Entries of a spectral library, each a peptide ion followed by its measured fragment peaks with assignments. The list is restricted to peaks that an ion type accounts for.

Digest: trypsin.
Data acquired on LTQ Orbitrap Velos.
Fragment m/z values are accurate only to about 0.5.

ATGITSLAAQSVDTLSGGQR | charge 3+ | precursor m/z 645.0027
833.5:47 = y8
745.5:31 = y15++
718.3:26 = y7
715.4:78 = b8 or b15++
617.5:33 = y6
599.4:25 = y6-H2O or b13-H2O++
574.6:24 = y11++
531.5:35 = b6
504.3:100 = y5
417.3:61 = y4
How sure: 99%